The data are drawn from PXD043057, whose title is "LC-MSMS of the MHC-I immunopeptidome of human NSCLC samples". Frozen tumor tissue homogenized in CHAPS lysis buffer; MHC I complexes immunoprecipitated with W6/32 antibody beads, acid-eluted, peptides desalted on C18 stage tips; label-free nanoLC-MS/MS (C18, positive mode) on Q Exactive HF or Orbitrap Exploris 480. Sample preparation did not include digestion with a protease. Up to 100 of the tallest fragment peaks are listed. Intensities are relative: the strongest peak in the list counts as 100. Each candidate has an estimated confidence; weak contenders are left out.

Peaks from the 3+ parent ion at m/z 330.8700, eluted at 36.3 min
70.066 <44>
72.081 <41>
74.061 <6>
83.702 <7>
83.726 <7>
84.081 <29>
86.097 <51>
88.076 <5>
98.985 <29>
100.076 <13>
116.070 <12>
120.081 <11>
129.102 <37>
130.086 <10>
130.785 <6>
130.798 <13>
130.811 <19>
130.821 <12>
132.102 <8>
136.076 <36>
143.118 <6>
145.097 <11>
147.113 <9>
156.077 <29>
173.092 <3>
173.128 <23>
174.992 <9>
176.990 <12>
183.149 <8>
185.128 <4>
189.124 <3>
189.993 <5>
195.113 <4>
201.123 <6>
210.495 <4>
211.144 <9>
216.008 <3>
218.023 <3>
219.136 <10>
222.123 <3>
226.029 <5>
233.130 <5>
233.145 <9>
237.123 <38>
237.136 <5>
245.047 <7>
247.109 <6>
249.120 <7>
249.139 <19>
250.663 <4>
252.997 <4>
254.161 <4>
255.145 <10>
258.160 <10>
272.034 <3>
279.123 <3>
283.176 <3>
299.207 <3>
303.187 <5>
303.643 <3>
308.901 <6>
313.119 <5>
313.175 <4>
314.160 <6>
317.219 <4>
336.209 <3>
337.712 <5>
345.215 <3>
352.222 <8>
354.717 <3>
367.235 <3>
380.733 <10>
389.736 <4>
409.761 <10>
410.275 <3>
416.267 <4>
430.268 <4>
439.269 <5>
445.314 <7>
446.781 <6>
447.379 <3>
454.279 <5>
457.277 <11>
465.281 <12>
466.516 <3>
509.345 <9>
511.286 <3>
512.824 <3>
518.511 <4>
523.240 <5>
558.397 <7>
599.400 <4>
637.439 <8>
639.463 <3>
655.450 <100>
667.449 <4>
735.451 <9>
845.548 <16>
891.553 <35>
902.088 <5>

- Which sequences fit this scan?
  ATYPIKAVK
ID confidence: confident

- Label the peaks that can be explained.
  y1 +K at 147.11 | y1 2+ at 74.06 | y3 +AV at 317.22 | y4 +K at 445.31 | y5 +I at 558.40 | y6 +P at 655.45 | y7 2+ +Y at 409.76 | b2 +AT at 173.09 | y1-H2O at 129.10 | y1-NH3 at 130.09 | y3-H2O at 299.21 | a2 at 145.10 | int PIKA at 410.28 | int PIKAV at 509.35 | Imm-P at 70.07 | Imm-V at 72.08 | Imm-K-NH3 at 84.08 | Imm-L/I at 86.10 | Imm-Y at 136.08